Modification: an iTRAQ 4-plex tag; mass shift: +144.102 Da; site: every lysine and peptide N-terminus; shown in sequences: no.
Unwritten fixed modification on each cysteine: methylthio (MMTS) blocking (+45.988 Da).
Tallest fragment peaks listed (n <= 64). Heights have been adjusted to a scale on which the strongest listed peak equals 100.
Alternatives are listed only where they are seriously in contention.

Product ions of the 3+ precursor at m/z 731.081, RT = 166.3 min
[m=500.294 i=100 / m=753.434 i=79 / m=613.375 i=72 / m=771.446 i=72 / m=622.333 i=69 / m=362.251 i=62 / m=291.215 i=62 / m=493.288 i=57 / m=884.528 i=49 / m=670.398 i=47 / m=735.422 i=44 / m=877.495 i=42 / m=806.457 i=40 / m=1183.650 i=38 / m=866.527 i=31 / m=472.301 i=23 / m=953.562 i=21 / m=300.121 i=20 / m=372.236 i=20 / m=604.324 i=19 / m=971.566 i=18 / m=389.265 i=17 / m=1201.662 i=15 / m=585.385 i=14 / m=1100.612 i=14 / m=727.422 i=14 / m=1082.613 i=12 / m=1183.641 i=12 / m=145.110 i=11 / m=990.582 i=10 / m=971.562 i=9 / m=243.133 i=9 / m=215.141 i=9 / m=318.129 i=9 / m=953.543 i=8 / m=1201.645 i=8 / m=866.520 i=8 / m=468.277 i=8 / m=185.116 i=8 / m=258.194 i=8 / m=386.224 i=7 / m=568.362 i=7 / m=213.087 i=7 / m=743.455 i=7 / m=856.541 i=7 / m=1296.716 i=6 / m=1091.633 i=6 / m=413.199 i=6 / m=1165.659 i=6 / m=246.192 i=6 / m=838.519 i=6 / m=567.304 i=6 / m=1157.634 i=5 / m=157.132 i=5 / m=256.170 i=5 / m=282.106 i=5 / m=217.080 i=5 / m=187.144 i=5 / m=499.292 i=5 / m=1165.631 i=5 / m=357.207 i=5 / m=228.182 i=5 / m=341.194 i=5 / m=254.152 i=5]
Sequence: LNQIGTLSETLAAIEMAK
Estimated probability: 99%
Could also be: none in contention
PTMs: only the fixed ones
Chemical formula: C90[13C]6H167N23[15N]2O30S
Protein match: Enolase (eno, B5EPM7)
Species: Acidithiobacillus ferrooxidans
Neutral mass: 2190.221 Da
Labelled peaks: 145.110 tag ion, 187.144 TL-CO internal, 215.141 TL internal, 217.080 SE internal, 243.133 IE internal, 258.194 b1, 291.215 y1, 300.121 SET-H2O internal, 318.129 SET internal, 362.251 y2, 372.236 b2, 472.301 a3, 493.288 y3, 500.294 b3, 585.385 a4, 604.324 y4-H2O, 613.375 b4, 622.333 y4, 670.398 b5, 735.422 y5, 743.455 a6, 753.434 b6-H2O, 771.446 b6, 806.457 y6, 856.541 a7, 866.520 b7-H2O, 877.495 y7, 884.528 b7, 953.562 b8-H2O, 971.566 b8, 990.582 y8, 1082.613 b9-H2O, 1091.633 y9, 1100.612 b9, 1183.641 b10-H2O, 1201.662 b10, 1296.716 b11-H2O

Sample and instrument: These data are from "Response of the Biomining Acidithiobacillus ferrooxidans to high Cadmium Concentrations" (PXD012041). Species: Acidithiobacillus ferrooxidans ATCC 53993. Experimental condition: strain: ATCC 53993; material: cells; itraq mix: control (114), adapted to 100 mM CdSO4 (115), 60 min shock in 75 mM CdSO4 (116). Proteins were subjected to digestion with trypsin. Spectrometer: TripleTOF 5600.